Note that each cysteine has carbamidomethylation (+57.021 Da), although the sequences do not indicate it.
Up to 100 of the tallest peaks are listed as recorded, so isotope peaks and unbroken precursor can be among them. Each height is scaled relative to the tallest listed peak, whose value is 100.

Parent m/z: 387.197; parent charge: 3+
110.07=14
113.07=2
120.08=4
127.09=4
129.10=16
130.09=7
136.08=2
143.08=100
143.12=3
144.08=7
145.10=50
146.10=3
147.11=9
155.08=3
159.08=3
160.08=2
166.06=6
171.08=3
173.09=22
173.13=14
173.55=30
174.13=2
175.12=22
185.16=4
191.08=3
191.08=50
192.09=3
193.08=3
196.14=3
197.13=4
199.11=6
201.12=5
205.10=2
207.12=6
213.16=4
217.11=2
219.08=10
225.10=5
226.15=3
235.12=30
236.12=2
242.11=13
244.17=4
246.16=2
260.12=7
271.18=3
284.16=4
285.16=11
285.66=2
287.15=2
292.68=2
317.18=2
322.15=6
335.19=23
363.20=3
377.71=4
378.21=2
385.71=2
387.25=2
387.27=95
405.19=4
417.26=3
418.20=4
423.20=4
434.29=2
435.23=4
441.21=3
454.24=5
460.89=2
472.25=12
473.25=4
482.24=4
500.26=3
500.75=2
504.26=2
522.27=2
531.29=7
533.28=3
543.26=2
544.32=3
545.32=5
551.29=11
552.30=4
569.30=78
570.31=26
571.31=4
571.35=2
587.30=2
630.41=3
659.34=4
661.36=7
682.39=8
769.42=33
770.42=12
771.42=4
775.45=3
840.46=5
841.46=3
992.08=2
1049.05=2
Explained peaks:
mz,ion
147.11,y(1) +K
335.19,y(3) +ST
472.25,y(4) +H
569.30,y(5) +P
285.16,y(5)++
682.39,y(6) +L
769.42,y(7) +S
840.46,y(8) +A
219.08,b(2) +SM
129.10,y(1)-H2O
130.09,y(1)-NH3
317.18,y(3)-H2O
454.24,y(4)-H2O
551.29,y(5)-H2O
191.08,a(2)
242.11,internal-TAS-H2O
260.12,internal-TAS
322.15,internal-PHS
423.20,internal-PHST
435.23,internal-SLPH
110.07,H immonium
192.09,a(2) isotope
285.66,y(5)++ isotope
473.25,y(4) isotope
552.30,y(5)-H2O isotope
570.31,y(5) isotope
571.31,y(5) 2nd isotope
770.42,y(7) isotope
771.42,y(7) 2nd isotope
841.46,y(8) isotope
Likeliest peptide: SMTASLPHSTK - 99%
Formula: C48H82N14O17S; Calculated mass: 1158.5703 Da; Bond coverage: 8 of 10; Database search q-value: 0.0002; Organism: Mus musculus; Stretches of unproven order: S1-M2, S9-T10

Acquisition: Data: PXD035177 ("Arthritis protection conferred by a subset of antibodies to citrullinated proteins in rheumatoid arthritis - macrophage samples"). Source organism: Mus musculus. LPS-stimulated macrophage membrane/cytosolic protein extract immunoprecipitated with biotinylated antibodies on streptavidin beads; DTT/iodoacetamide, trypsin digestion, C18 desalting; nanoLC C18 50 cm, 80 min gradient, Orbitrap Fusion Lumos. Sample conditions: material: macrophage protein extract; treatment: LPS stimulation overnight; dose: 500 ng/ml LPS; extract: immunoprecipitation with biotinylated monoclonal antibody. The digestion used trypsin. The instrument was Orbitrap Fusion Lumos, and the fragmentation method was HCD.